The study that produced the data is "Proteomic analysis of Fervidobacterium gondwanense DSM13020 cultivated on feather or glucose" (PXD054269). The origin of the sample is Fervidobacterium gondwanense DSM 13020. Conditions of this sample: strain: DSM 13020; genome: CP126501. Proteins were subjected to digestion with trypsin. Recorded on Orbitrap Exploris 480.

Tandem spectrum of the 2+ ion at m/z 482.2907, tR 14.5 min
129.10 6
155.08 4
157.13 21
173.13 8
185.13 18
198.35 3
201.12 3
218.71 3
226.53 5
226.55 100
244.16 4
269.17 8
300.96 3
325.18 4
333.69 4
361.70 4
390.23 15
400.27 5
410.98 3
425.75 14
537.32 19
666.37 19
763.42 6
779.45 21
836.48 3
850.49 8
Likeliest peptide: LALEHRPK - very high
Modifications: none
Elemental formula: C43H74N14O11
Theoretical neutral mass: 962.5661 Da
Matched intensity: 52%
Bonds covered: 6 of 7
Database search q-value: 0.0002
Protein match: Serine hydroxymethyltransferase (glyA, A0A1M7SDR7)
Observed mass: 962.567 Da
Fragment matches:
129.10: y1-H2O
157.13: a2
185.13: b2
244.16: y2
269.17: y4++
333.69: y5++
390.23: y6++
400.27: y3
425.75: y7++
537.32: y4
666.37: y5
779.45: y6
850.49: y7